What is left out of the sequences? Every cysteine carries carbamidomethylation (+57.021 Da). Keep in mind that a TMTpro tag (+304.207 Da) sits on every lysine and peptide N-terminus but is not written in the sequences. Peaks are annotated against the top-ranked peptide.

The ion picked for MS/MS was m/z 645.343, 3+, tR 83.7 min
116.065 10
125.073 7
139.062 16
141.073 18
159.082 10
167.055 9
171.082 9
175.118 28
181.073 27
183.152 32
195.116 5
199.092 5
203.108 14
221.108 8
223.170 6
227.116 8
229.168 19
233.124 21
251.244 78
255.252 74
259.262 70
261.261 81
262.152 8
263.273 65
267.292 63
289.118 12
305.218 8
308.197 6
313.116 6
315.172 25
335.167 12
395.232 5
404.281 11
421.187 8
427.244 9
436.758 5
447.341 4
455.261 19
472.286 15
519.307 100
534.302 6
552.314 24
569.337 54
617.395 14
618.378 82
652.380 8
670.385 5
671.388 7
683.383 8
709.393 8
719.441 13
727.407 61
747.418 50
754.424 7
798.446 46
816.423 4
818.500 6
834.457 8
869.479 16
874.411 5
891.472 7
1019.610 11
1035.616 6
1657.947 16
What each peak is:
y1: 175.118
y2: 262.152
internal-PPL: 308.197
b1: 404.281
y4-17: 455.261
y4: 472.286
b2: 519.307
y5-17: 552.314
y5: 569.337
b3: 618.378
y6-18: 652.380
y6: 670.385
y7-18: 709.393
y7: 727.407
b4: 747.418
y8: 798.446
b5: 834.457
y9: 869.479
b6: 891.472
Candidate: VDVESGSSAAGTPPLSR
Conf.: very strong
Chemical formula: C75[13C]7H137N21[15N]2O30 | Monoisotopic mass: 1933.0077 Da | Matched intensity: 39% | Backbone bonds with an ion: 14 of 16 | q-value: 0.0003 | Protein match: TSC22 domain family protein 4 isoform X2 (Tsc22d4, A0A9J7FYE2) | Protein's organism: Cricetulus griseus | Observed mass: 1933.007 Da | Residues the ladder does not order: P14-L15

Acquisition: The specimen is from Cricetulus griseus. Sample conditions: run type: fraction series; strain: CHO-K1 GS; material: cells; extract: tryptic peptides, high pH reversed-phase fraction; fraction: fraction 2. The protein sample was treated with trypsin for digestion. Mass spectrometer: timsTOF Pro.